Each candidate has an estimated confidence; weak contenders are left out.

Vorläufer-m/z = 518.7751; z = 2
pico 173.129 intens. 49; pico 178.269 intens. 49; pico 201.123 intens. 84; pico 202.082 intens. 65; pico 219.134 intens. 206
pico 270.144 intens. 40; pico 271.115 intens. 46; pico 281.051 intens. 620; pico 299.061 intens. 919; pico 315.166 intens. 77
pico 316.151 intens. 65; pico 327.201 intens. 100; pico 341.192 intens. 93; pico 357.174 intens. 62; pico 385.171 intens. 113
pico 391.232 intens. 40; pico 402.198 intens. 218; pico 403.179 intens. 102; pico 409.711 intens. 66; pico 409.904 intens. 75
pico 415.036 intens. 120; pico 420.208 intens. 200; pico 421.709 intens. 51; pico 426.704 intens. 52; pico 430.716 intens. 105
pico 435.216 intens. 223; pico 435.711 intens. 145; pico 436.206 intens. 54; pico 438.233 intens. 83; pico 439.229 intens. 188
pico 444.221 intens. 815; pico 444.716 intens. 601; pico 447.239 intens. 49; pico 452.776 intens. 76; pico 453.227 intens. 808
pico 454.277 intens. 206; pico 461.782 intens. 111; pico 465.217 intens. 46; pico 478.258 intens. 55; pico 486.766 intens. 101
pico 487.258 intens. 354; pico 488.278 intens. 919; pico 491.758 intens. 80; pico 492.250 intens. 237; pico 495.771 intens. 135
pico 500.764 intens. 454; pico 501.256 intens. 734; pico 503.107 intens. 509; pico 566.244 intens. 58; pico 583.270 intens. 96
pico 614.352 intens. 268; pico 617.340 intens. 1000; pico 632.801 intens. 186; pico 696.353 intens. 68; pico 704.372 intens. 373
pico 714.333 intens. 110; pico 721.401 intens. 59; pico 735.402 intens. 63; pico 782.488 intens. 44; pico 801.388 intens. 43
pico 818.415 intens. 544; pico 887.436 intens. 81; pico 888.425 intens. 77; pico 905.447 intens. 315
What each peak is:
201.123 → y2-H2O
202.082 → SN internal
219.134 → y2
315.166 → y3-H2O
316.151 → y3-NH3
341.192 → b3
402.198 → y4-H2O
403.179 → y4-NH3
409.711 → b7++
420.208 → y4
444.221 → b8-H2O++
444.716 → b8-NH3++
453.227 → b8++
454.277 → b4
566.244 → y5-NH3
583.270 → y5
617.340 → b5
696.353 → y6
704.372 → b6
801.388 → b7-NH3
818.415 → b7
887.436 → b8-H2O
888.425 → b8-NH3
905.447 → b8
Sequence: SPRIYSNSL (0.99)
Chemical formula: C45H73N13O15
Error: +0.7 ppm
Matched intensity: 45%
Cleavages seen: 6 of 8
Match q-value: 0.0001
Protein's organism: Homo sapiens
Residues the ladder does not order: S1-R3

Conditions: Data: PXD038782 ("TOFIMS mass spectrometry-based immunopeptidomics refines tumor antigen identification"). Derived from Homo sapiens. Conditions of this sample: extract: HLA ligand immunoaffinity purification; method: Orbitrap Fusion Lumos DDA. No digest: the peptides were measured without adding a protease. Fragmentation type: CID.